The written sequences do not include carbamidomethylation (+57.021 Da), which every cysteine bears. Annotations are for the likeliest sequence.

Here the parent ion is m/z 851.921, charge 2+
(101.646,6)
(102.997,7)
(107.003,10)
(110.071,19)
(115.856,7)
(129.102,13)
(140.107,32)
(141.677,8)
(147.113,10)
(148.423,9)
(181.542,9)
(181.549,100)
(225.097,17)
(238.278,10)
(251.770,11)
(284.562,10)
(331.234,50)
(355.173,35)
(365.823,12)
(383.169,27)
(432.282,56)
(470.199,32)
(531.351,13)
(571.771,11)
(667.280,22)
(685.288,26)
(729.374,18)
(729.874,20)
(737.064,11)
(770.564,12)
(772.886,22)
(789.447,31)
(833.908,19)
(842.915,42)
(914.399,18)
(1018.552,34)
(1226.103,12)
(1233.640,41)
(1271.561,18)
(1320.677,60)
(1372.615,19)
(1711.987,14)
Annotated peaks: 147.113: y1 +K, 331.234: y2 +K[+56.0262], 432.282: y3 +T, 531.351: y4 +V, 789.447: y8, 1018.552: y10 +TQ, 1233.640: y12 +SQ, 1320.677: y13 +S, 729.374: y14++ +H, 772.886: y15++ +S, 383.169: b4, 470.199: b5 +S, 685.288: b7 +SQ, 914.399: b9 +TQ, 1271.561: b14, 1372.615: b15 +T, 129.102: y1-H2O, 667.280: b7-H2O, 355.173: a4, 842.915: p-H2O++, 225.097: int(SH), 110.071: imm(H), 729.874: y14++ isotope
Ranked matches:
  ASSHSSQTQGGGSVTK[+56.0262]K (confidence 90%)
Chemical formula: C68H115N23O28 | Calculated mass: 1701.8282 Da | Share of listed intensity explained: 67% | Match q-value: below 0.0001 | Protein: Prelamin-A/C (LMNA, P02545) | Organism: Homo sapiens | Observed mass: 1701.827 Da | Residues the ladder does not order: A1-S2, S6-Q7, T8-Q9, G10-S13

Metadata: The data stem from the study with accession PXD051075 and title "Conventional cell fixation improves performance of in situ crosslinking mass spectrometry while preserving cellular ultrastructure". Species listed for the study: Escherichia coli and Homo sapiens. Sample details: strain: A549; material: cells; treatment: no fixation; dose: 1 mM labeling reagent; time: 30 min labeling; medium: Ham's F-12K with 10% FBS. Proteolysis was carried out with trypsin. Instrument: Orbitrap Eclipse; fragmentation: HCD.